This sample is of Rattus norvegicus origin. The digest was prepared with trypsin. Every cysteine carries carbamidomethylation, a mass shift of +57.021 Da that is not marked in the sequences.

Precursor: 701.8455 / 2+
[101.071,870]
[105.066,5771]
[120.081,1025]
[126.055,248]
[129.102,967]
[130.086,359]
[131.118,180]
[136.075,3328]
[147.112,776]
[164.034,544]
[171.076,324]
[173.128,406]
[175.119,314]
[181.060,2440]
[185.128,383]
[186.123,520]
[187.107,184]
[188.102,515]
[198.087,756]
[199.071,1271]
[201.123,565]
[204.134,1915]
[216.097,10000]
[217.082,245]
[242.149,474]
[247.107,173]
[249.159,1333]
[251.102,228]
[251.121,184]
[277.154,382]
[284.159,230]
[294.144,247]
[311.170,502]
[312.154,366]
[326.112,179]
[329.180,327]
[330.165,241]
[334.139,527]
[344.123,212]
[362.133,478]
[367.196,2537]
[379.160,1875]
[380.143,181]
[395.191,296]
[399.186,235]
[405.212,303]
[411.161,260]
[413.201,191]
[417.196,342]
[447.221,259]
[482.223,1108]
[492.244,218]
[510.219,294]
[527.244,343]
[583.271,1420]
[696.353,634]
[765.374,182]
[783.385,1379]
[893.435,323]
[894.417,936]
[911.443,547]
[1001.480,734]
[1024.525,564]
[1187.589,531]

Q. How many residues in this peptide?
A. 12 residues.

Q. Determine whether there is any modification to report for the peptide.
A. No, there is none to report.

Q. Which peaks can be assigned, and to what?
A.
101.071 immonium Q
129.102 y1-H2O
130.086 y1-NH3
136.075 immonium Y
147.112 y1
173.128 internal SL-CO
186.123 y2-H2O
187.107 y2-NH3
188.102 a2
198.087 b2-H2O
199.071 b2-NH3
201.123 internal SL
204.134 y2
216.097 b2
217.082 internal TD
242.149 internal LQ
249.159 internal YL-CO
277.154 internal YL
311.170 internal LQS-H2O
312.154 internal LTD-H2O
329.180 internal LQS
330.165 internal LTD
362.133 b3-NH3
367.196 y3
379.160 b3
380.143 internal TDY
405.212 internal QYL
417.196 internal SLTD
447.221 y8-H2O++
482.223 y4
492.244 b4
583.271 y5
696.353 y6
765.374 y7-H2O
783.385 y7
893.435 y8-H2O
894.417 y8-NH3
911.443 y8
1024.525 y9
1187.589 y10

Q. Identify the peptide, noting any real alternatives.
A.
1. SQYLQSLTDYGK (firm, 99%)

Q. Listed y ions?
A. y1, y2, y3, y4, y5, y6, y7, y8, y9 and y10.

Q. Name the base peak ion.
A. At m/z 216.097 the ion is b2, which denotes the first 2 residues (SQ), charge 1+.